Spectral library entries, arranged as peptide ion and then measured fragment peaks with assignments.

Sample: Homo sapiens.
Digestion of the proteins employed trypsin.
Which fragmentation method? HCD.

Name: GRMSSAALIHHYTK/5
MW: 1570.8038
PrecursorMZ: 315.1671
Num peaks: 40
110.071 24 Imm-H
115.086 9
129.102 15 y1-H2O
130.086 13 y1-NH3
131.081 24 internal SA-CO
136.076 10 Imm-Y
138.066 10
147.076 8
147.113 16 y1
155.082 11
157.133 13 internal AL-CO
159.077 11 internal SA
185.129 11 internal AL
197.103 100 b2-NH3
214.129 79 b2
234.177 7
248.160 13 y2
251.150 9 internal IH
256.004 12
257.171 10
258.097 7
273.134 7 internal HY-CO
274.012 10
275.124 16 internal HH
284.009 39
301.130 14 internal HY
317.174 9 a3
343.173 31 y5++
345.169 18 b3
388.208 7 internal IHH
397.878 8
399.715 24 y6++
411.223 13 y3
420.177 10
456.258 17 y7++
491.776 38 y8++
527.291 8 y9++
548.281 24 y4
685.340 27 y5
798.425 12 y6
Confidence in the match: confident

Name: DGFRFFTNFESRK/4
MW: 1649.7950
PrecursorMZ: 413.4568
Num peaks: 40
102.055 8 Imm-E
107.050 8
120.081 100 Imm-F
127.050 5
129.103 9 y1-H2O
130.087 7 y1-NH3
136.076 11
145.061 6 a2
147.044 10
147.113 11 y1
173.056 3 b2
187.072 5
197.129 6
215.139 6
216.098 4 internal TN
225.124 4
246.182 5
262.151 8
287.149 3
314.174 5
333.683 7 y5++
335.088 3
357.214 5
361.197 3 internal GFR
362.681 3
382.191 3 y6-NH3++
390.246 17 y3
390.704 7 y6++
391.198 6
399.177 4
441.184 3
441.237 6
458.216 4 b4-H2O
501.281 3 y4-H2O
519.290 16 y4
520.300 3
588.249 3
666.356 14 y5
763.371 4 y6-NH3
780.397 4 y6
Confidence in the match: confident

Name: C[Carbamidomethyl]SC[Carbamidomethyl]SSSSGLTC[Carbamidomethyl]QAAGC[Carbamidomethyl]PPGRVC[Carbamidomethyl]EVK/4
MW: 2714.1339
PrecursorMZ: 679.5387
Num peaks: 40
101.071 13 Imm-Q
119.081 10
129.102 19 y1-H2O
130.086 12 y1-NH3
133.043 59 a1
136.075 14
147.112 29 y1
178.064 17
220.074 12 a2
225.159 10
246.180 27 y2
248.070 19 b2
262.084 15 internal TC[Carbamidomethyl]
289.096 37 internal C[Carbamidomethyl]Q
360.133 15 internal C[Carbamidomethyl]QA
390.086 9 b3-H2O
390.139 14
398.119 9
404.119 12
408.098 11 b3
505.187 10
514.692 10
521.278 68 y9++
557.918 13
563.589 10 y15+++
601.293 16 y10++
629.802 54 y11++
665.322 100 y12++
691.403 10
700.840 98 y13++
755.872 13 y14-H2O++
756.356 35 y14-NH3++
764.870 41 y14++
795.233 13 b8-H2O
813.250 18 b8
844.885 37 y15++
895.414 28 y16++
944.488 12 y8
1024.504 9
1041.548 57 y9
Confidence in the match: confident